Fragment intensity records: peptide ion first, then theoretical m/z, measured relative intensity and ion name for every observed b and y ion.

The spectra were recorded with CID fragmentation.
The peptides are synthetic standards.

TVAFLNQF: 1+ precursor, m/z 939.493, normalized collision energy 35
- 294.145 (50) "y2"
- 408.188 (190) "y3"
- 419.229 (40) "b4"
- 521.272 (250) "y4"
- 532.313 (160) "b5"
- 646.356 (250) "b6"
- 668.340 (480) "y5"
- 739.377 (939) "y6"
- 774.414 (999) "b7"

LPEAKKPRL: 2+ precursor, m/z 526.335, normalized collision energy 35
- 211.144 (40) "b2"
- 340.187 (50) "b3"
- 356.745 (50) "y6++"
- 382.737 (30) "b7++"
- 385.256 (130) "y3"
- 411.224 (40) "b4"
- 421.266 (90) "y7++"
- 460.787 (150) "b8++"
- 469.793 (999) "y8++"
- 513.351 (170) "y4"
- 539.319 (60) "b5"
- 641.446 (90) "y5"
- 667.414 (30) "b6"
- 712.483 (160) "y6"
- 841.525 (90) "y7"

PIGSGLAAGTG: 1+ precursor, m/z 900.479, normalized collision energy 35
- 268.166 (35) "b3"
- 355.198 (105) "b4"
- 376.183 (35) "y5"
- 412.219 (70) "b5"
- 489.267 (53) "y6"
- 525.303 (526) "b6"
- 546.288 (35) "y7"
- 596.340 (579) "b7"
- 633.320 (53) "y8"
- 667.377 (999) "b8"
- 690.342 (403) "y9"
- 724.399 (298) "b9"
- 803.426 (53) "y10"
- 825.446 (543) "b10"

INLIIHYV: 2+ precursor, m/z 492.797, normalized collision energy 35
- 228.134 (559) "b2"
- 281.150 (60) "y2"
- 341.218 (440) "b3"
- 379.234 (70) "y6++"
- 418.208 (260) "y3"
- 434.258 (90) "b7++"
- 436.255 (70) "y7++"
- 454.302 (430) "b4"
- 531.293 (959) "y4"
- 567.386 (80) "b5"
- 644.377 (699) "y5"
- 704.445 (90) "b6"
- 757.461 (999) "y6"
- 867.509 (40) "b7"
- 871.504 (170) "y7"